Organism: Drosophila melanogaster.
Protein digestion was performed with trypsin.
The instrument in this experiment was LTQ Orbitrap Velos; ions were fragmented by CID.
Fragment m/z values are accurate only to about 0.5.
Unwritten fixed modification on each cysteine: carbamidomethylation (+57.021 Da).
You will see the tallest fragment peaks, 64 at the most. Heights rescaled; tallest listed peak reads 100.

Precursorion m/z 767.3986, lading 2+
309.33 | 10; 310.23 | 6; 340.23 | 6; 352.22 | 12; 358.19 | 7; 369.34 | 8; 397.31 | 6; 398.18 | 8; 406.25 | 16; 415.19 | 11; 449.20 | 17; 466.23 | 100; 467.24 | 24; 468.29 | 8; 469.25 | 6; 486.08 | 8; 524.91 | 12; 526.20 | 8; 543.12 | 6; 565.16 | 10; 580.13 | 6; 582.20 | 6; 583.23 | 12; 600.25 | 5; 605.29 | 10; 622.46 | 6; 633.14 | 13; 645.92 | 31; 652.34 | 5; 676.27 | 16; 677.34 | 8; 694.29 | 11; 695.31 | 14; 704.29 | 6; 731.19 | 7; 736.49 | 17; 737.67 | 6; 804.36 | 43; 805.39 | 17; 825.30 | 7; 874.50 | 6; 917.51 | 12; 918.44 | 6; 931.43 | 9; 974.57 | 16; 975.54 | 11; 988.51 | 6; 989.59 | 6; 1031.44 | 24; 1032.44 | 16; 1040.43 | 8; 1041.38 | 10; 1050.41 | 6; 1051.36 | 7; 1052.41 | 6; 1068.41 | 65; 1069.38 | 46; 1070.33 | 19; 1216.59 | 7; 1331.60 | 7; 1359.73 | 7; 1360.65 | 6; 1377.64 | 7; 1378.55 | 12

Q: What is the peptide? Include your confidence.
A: (ac)-SNGGGAGGLGAARPPPR
Assignment confidence: 99%
Not ruled out: -

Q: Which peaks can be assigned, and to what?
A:
y3	369.34
y4	466.23
y5	622.46
y11^2	524.91
y15^2	645.92
b4	358.19
b5	415.19
b6	486.08
b7	543.12
b8	600.25
b13	1068.41
b16	1359.73
y3-NH3	352.22
y4-NH3	449.20
y5-NH3	605.29
y6-NH3	676.27
y8-NH3	804.36
y9-NH3	917.51
y10-NH3	974.57
y11-NH3	1031.44
y14-NH3	1216.59
b4-H2O	340.23
b5-H2O	397.31
b5-NH3	398.18
b7-NH3	526.20
b8-H2O	582.20
b9-H2O	695.31
b13-H2O	1050.41
b13-NH3	1051.36
a13	1040.43
a16	1331.60
b8-NH3 or b14^2	583.23
y4 M+1	467.24
y6-NH3 M+1	677.34
y8-NH3 M+1	805.39
y9-NH3 M+1	918.44
y10-NH3 M+1	975.54
y11-NH3 M+1	1032.44
b13 M+1	1069.38
b16 M+1	1360.65

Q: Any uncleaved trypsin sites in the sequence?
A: No.

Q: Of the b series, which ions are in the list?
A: b4, b5, b6, b7, b8, b13 and b16.